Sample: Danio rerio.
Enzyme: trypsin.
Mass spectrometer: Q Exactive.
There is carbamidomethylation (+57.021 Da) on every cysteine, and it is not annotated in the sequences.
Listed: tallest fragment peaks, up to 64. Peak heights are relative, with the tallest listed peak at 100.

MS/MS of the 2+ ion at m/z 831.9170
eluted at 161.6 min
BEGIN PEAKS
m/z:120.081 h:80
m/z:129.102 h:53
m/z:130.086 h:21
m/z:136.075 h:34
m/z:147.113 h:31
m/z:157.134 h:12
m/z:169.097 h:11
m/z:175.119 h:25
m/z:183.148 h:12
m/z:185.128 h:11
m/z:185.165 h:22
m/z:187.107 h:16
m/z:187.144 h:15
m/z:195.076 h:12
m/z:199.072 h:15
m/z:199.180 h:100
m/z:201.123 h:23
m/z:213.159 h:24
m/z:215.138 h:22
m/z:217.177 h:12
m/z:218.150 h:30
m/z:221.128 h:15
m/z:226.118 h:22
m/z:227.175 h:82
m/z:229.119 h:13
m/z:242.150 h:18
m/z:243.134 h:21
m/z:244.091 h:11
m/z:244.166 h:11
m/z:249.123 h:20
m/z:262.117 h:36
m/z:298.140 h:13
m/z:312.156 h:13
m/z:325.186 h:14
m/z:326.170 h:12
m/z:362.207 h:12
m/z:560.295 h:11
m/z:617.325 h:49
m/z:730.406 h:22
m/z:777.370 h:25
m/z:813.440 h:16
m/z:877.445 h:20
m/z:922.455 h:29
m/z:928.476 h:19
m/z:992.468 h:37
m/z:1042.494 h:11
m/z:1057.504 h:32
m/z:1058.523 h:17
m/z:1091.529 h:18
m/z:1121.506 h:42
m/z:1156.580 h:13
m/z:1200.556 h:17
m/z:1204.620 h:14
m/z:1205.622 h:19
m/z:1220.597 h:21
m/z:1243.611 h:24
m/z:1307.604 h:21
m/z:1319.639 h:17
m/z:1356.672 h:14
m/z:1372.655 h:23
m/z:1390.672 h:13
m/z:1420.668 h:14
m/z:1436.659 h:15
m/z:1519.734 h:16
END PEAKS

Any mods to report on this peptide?
Yes; oxidation on M8.

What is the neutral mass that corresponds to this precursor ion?
1661.819 Da, i.e. (m/z − 1.00728) × 2.

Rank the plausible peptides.
* LLESVEDM[Oxidation]LGNDIAK (prob. 99%)

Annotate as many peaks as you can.
199.180 is a2 | 227.175 is b2 | 129.102 is y1-H2O | 617.325 is y6 | 1121.506 is y10 | 992.468 is y9 | 147.113 is y1 | 218.150 is y2 | 1243.611 is y12-CH4SO | 201.123 is y2-NH3 | 1372.655 is y13-CH4SO | 730.406 is y7 | 1220.597 is y11 | 1307.604 is y12 | 130.086 is y1-NH3 | 877.445 is y8 | 928.476 is y9-CH4SO | 1200.556 is b11-NH3 | 813.440 is y8-CH4SO | 1436.659 is y13 | 1156.580 is y11-CH4SO | 560.295 is y5
Likely co-fragmented peptide: GGFIQM[Oxidation]PAGVEADLSNLSEEERK/3 at m/z 831.74, with 262.117 is b3 | 777.370 is y6 | 1091.529 is y9 | 1204.620 is y10 | 1319.639 is y11 | 1390.672 is y12